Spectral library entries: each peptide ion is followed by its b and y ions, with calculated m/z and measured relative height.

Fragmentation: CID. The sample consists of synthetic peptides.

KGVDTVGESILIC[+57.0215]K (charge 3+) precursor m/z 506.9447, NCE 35
143.10 1 b3^2+
147.11 1 y1
186.12 1 b2
210.62 1 y3^2+
251.14 1 b5^2+
267.16 9 y4^2+
285.19 1 b3
300.67 3 b6^2+
307.14 10 y2
323.70 7 y5^2+
329.18 2 b7^2+
367.22 12 y6^2+
393.70 8 b8^2+
400.22 3 b4
420.23 69 y3
431.74 5 y7^2+
437.22 8 b9^2+
460.25 11 y8^2+
493.76 58 b10^2+
501.27 6 b5
509.78 1 y9^2+
533.31 100 y4
550.30 79 b11^2+
560.31 1 y10^2+
600.34 15 b6
606.85 15 b12^2+
617.82 1 y11^2+
646.40 12 y5
657.36 4 b7
667.36 4 y12^2+
686.86 20 b13^2+
695.87 3 y13^2+
733.43 8 y6
786.40 10 b8
862.47 1 y7
873.43 12 b9
919.49 3 y8
986.52 9 b10
1099.60 1 b11
1234.63 1 y11

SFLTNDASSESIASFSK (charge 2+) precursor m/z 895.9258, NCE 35
348.19 11 b3
381.21 16 y3
449.24 13 b4
468.25 51 y4
521.76 6 y10^2+
539.28 69 y5
557.27 1 y11^2+
563.28 3 b5
652.37 24 y6
671.81 2 y13^2+
678.31 15 b6
722.33 20 y14^2+
739.40 54 y7
749.35 14 b7
778.88 61 y15^2+
836.38 13 b8
852.41 6 y16^2+
868.44 34 y8
923.41 4 b9
955.47 70 y9
1042.51 100 y10
1052.45 12 b10
1113.54 64 y11
1139.49 8 b11
1228.57 55 y12
1252.57 15 b12
1323.61 19 b13
1342.61 51 y13
1410.64 11 b14
1443.66 58 y14
1556.74 5 y15
1557.71 8 b15
1644.74 6 b16

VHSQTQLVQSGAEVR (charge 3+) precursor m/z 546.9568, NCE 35
175.12 2 y1
237.13 2 b2
266.15 1 y5^2+
274.19 7 y2
277.14 1 b5^2+
309.66 3 y6^2+
324.17 1 b3
341.17 3 b6^2+
373.69 20 y7^2+
397.71 28 b7^2+
403.23 8 y3
423.23 10 y8^2+
447.25 100 b8^2+
452.23 1 b4
474.27 13 y4
479.77 5 y9^2+
511.27 47 b9^2+
531.29 50 y5
553.27 1 b5
554.79 15 b10^2+
583.30 12 b11^2+
594.32 1 y11^2+
618.32 54 y6
681.33 8 b6
683.34 11 b13^2+
701.87 2 y13^2+
732.88 10 b14^2+
746.38 81 y7
794.42 30 b7
845.45 7 y8
893.48 24 b8
958.53 2 y9
1021.54 2 b9
1086.59 1 y10
1108.57 1 b10

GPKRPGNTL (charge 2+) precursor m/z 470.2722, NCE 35
155.08 7 b2
220.14 1 b4^2+
233.15 14 y2
283.18 8 b3
297.18 4 b6^2+
329.19 2 y6^2+
347.19 1 y3
354.20 32 b7^2+
393.24 39 y7^2+
404.21 20 y4
404.72 79 b8^2+
439.28 100 b4
441.76 24 y8^2+
501.27 76 y5
536.33 2 b5
593.35 5 b6
657.37 40 y6
707.39 19 b7
785.46 17 y7
808.44 2 b8

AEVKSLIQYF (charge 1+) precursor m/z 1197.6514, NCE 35
428.25 5 b4
457.21 1 y3
515.28 5 b5
570.29 7 y4
628.37 19 b6
683.38 1 y5
741.45 56 b7
770.41 3 y6
869.51 43 b8
898.50 15 y7
997.57 54 y8
1032.57 100 b9
1126.61 1 y9

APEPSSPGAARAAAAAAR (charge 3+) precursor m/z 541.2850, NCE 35
159.10 1 y3^2+
169.10 3 b2
175.12 1 y1
230.14 1 y5^2+
246.16 1 y2
265.66 1 y6^2+
298.14 10 b3
301.17 1 y7^2+
317.19 1 y3
379.23 1 y8^2+
388.23 1 y4
395.19 1 b4
414.74 2 y9^2+
450.26 1 y10^2+
459.27 3 y5
478.77 3 y11^2+
482.22 1 b5
527.30 20 y12^2+
530.30 1 y6
546.78 1 b12^2+
569.26 1 b6
570.82 4 y13^2+
582.29 1 b13^2+
601.34 1 y7
614.33 6 y14^2+
617.81 1 b14^2+
662.86 100 y15^2+
688.85 2 b16^2+
723.33 1 b8
724.37 1 b17^2+
727.38 40 y16^2+
757.44 1 y8
775.91 2 y17^2+
794.37 1 b9
828.48 1 y9
865.41 1 b10
899.52 1 y10
1227.66 1 y14

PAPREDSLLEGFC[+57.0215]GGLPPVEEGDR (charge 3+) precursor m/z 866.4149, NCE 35
266.15 1 b3
276.15 1 b5^2+
290.15 1 y2
303.13 1 y5^2+
333.66 1 b6^2+
347.17 1 y3
377.18 1 b7^2+
401.19 1 y7^2+
422.25 1 b4
449.72 27 y8^2+
476.21 3 y4
490.26 2 b9^2+
506.26 1 y9^2+
534.77 1 y10^2+
551.29 1 b5
554.79 2 b10^2+
563.28 1 y11^2+
583.30 4 b11^2+
605.25 6 y5
643.30 4 y12^2+
656.83 2 b12^2+
666.32 3 b6
704.32 3 y6
716.83 5 y13^2+
736.85 10 b13^2+
745.34 2 y14^2+
753.35 4 b7
765.36 3 b14^2+
793.87 10 b15^2+
801.37 9 y7
809.86 5 y15^2+
850.41 100 b16^2+
898.43 92 y8
922.95 1 y17^2+
947.46 1 b18^2+
966.46 1 y18^2+
979.52 4 b9
997.00 9 b19^2+
1011.51 4 y9
1023.98 1 y19^2+
1061.52 8 b20^2+
1068.53 5 y10
1088.50 2 y20^2+
1108.56 6 b10
1125.55 11 y11
1126.04 11 b21^2+
1154.55 1 b22^2+
1165.58 3 b11
1166.55 1 y21^2+
1212.06 3 b23^2+
1250.59 1 y23^2+
1285.58 4 y12
1312.65 3 b12
1432.65 1 y13
1472.68 1 b13
1489.67 2 y14
1529.71 1 b14
1586.73 1 b15
1618.72 1 y15
1699.81 9 b16

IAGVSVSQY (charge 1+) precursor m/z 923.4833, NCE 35
310.14 5 y2
341.22 4 b4
397.17 13 y3
428.25 9 b5
496.24 6 y4
527.32 33 b6
583.27 27 y5
614.35 15 b7
682.34 6 y6
739.36 34 y7
742.41 100 b8
810.40 4 y8

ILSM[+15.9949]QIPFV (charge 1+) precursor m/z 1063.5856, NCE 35
314.21 1 b3
362.21 1 y3
461.24 2 b4
475.29 1 y4
589.30 19 b5
603.35 7 y5
702.39 100 b6
750.39 1 y6
799.44 3 b7
837.42 3 y7
946.51 18 b8
950.50 1 y8

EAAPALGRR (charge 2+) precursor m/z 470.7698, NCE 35
175.12 17 y1
201.09 8 b2
251.17 2 y4^2+
272.12 3 b3
286.68 1 y5^2+
331.22 1 y2
335.21 69 y6^2+
369.18 1 b4
370.73 41 y7^2+
383.71 1 b8^2+
388.24 9 y3
406.25 100 y8^2+
440.21 6 b5
501.33 4 y4
553.30 2 b6
572.36 3 y5
610.32 1 b7
669.42 13 y6
740.45 2 y7
766.42 13 b8
811.49 1 y8

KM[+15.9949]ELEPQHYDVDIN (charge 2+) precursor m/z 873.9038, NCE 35
246.14 1 y2
276.14 1 b2
361.17 1 y3
405.18 1 b3
436.71 1 b7^2+
438.20 1 y7^2+
460.24 2 y4
502.23 1 y8^2+
518.26 3 b4
550.75 1 y9^2+
575.27 1 y5
586.77 1 b9^2+
615.28 1 y10^2+
644.29 7 b10^2+
647.31 19 b5
671.82 1 y11^2+
693.82 16 b11^2+
736.34 1 y12^2+
738.33 3 y6
744.36 2 b6
751.34 39 b12^2+
807.88 100 b13^2+
809.86 6 y13^2+
875.39 1 y7
1003.45 1 y8
1009.48 9 b8
1100.50 28 y9
1172.54 7 b9
1229.54 3 y10
1287.57 6 b10
1342.63 1 y11
1386.64 3 b11
1471.67 2 y12
1501.66 2 b12
1614.75 1 b13
1618.71 2 y13